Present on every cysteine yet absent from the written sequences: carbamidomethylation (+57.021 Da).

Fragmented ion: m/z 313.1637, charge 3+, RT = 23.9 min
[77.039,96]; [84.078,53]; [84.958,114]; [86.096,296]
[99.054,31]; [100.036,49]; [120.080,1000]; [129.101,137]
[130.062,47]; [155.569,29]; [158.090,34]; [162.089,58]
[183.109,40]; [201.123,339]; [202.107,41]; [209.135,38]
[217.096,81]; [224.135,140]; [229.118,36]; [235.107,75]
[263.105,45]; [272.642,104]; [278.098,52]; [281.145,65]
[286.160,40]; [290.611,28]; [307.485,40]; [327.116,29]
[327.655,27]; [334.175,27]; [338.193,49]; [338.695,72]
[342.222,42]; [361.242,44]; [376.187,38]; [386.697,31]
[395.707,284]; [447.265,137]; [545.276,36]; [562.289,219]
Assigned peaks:
mz,ion
447.265,y4
224.135,y4++
562.289,y5 +D
338.193,y6++ +L
395.707,y7++ +D
263.105,b2 +FD
376.187,b3 +L
129.101,y1-H2O
342.222,y3-H2O
545.276,y5-NH3
272.642,y5-H2O++
386.697,y7-H2O++
235.107,a2
307.485,p-NH3+++
201.123,int(DL-CO)
229.118,int(DL)
86.096,Imm-L/I
120.080,Imm-F
Sequence: FDLDSGRK (confident)
Elemental formula: C40H64N12O14; Theoretical neutral mass: 936.4665 Da; Matched intensity: 74%; Backbone bonds with an ion: 4 of 7; Source protein: Probable respiratory nitrate reductase subunit cytochrome b-561 (narC, I3R9N1); Organism: Haloferax mediterranei

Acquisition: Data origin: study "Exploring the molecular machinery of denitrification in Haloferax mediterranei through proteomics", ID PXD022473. The sample material stems from Haloferax mediterranei ATCC 33500. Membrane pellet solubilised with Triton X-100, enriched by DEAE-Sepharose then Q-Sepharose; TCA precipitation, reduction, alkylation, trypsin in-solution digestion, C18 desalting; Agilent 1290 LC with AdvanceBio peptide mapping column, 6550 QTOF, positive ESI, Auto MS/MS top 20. Sample conditions: strain: R-4 (ATCC 33500); material: membrane fraction (detergent micelles); genotype: wild type; treatment: anaerobic with 50 mM nitrate (denitrifying); time: 6 days anaerobic incubation; medium: 20% salt water with 0.5% yeast extract; extract: Triton X-100 solubilised membrane proteins; method: reversed-phase peptide LC, positive ESI QTOF, Auto MS/MS. Protein cleavage by trypsin. Fragmentation = CID.